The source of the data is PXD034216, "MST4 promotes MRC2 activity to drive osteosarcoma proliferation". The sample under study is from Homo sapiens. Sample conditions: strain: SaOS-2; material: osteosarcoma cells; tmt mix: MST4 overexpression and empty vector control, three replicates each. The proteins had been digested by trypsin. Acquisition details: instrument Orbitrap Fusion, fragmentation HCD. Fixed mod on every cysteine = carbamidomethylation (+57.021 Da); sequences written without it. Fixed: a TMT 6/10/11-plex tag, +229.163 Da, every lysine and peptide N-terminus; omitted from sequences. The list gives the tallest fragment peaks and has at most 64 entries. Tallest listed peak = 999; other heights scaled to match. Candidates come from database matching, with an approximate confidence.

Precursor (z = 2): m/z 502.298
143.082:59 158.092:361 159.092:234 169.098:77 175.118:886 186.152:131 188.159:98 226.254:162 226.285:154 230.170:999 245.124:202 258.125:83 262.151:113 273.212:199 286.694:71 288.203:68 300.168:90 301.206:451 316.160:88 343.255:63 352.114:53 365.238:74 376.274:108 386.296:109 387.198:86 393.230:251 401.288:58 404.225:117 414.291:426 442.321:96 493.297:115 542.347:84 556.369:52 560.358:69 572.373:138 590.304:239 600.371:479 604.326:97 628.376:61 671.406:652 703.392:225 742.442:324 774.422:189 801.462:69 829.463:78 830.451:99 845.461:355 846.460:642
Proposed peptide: ALWAASR
Reliability: very strong, 99%
Other possibilities: nothing close
Calculated mass: 1002.5814 Da; Intensity explained: 67%; Bonds covered: 6 of 6; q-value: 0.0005; Source protein: Importin-9 (IPO9, Q96P70); Organism: Homo sapiens; Observed mass: 1002.581 Da
Fragment ions:
- tag ion, 230.170
- y(1), 175.118
- b(4), 671.406
- b(3), 600.371
- b(1), 301.206
- b(2), 414.291
- y(1)-NH3, 158.092
- b(5), 742.442
- y(5), 590.304
- imm. W, 159.092
- y(6), 703.392
- y(2)-NH3, 245.124
- a(1), 273.212
- a(3), 572.373
- y(4), 404.225
- precursor-H2O++, 493.297
- y(2), 262.151
- a(2), 386.296
- int LW, 300.168
- y(3)-NH3, 316.160
- y(4)-NH3, 387.198
- int WA, 258.125
- int AA, 143.082